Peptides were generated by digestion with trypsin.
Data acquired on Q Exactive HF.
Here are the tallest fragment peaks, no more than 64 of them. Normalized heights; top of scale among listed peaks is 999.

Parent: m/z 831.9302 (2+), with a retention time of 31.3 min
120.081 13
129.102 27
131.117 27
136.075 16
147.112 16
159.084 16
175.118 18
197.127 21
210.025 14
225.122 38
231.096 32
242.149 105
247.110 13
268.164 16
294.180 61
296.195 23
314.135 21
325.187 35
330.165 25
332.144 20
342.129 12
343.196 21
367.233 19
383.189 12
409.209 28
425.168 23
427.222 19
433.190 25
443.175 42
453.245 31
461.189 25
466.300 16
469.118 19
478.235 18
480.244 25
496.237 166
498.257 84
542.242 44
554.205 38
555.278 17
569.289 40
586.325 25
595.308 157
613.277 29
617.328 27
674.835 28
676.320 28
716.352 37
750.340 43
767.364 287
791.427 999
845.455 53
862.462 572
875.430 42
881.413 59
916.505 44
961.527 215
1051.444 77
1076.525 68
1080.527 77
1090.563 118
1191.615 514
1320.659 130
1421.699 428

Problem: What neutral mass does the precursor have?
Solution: (m/z − 1.00728) × 2 = 1661.846 Da.

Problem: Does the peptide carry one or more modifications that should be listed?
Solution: No, none.

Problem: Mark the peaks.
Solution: y1 +K (147.11) | y2 +F (294.18) | y3 +D (409.21) | y4 +S (496.24) | y5 +V (595.31) | y7 +PV (791.43) | y8 +A (862.46) | y9 +V (961.53) | y10 +E (1090.56) | y11 +T (1191.62) | y12 +E (1320.66) | y13 +T (1421.70) | b2 +LQ (242.15) | b3 +T (343.20) | y1-18 (129.10) | y4-18 (478.24) | b2-17 (225.12) | b3-18 (325.19) | b5-18 (555.28) | internal-PV (197.13) | internal-TE (231.10) | internal-VAP (268.16) | internal-PVV (296.20) | internal-TET-18 (314.14) | internal-TEV (330.17) | internal-TET (332.14) | internal-VAPV (367.23) | internal-TETE (461.19) | internal-PVVSD (498.26) | imm F (120.08)

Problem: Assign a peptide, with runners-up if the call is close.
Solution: LQTETEVAPVVSDFK [firm]